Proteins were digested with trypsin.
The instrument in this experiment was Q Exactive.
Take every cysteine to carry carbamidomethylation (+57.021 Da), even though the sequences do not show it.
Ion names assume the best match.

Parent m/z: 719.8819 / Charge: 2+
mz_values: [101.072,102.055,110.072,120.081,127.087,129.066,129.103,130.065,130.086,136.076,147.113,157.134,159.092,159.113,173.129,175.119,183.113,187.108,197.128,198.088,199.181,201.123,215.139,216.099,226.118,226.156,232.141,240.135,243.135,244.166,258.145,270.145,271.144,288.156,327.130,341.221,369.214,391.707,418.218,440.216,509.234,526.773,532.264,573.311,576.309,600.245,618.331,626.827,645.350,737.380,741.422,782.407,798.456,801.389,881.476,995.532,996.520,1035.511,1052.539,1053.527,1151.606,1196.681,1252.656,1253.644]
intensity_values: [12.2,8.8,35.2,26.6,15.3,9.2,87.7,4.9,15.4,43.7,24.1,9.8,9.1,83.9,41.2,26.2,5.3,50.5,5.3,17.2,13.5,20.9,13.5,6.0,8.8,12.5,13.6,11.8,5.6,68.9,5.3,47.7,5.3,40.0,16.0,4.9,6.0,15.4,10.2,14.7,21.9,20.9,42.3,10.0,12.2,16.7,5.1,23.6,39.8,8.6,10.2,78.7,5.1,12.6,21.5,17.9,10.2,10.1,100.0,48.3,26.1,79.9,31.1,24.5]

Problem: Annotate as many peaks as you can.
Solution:
y1: 175.119
y2: 232.141
y3: 418.218
y4: 532.264
y5: 645.350
y6: 782.407
y6++: 391.707
y7: 881.476
y9: 1052.539
y9++: 526.773
y10: 1151.606
y10++: 576.309
y11: 1252.656
y11++: 626.827
b2: 187.108
b3: 288.156
y9-NH3: 1035.511
b3-H2O: 270.145
b4-H2O: 369.214
a2: 159.113
internal VT-CO: 173.129
internal VT-H2O: 183.113
internal VT: 201.123
internal TVG-H2O: 240.135
internal TVG: 258.145
immonium H: 110.072
immonium W: 159.092

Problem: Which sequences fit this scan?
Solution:
  SVTVGNVHINWGR (0.99)

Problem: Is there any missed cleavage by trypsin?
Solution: None were missed.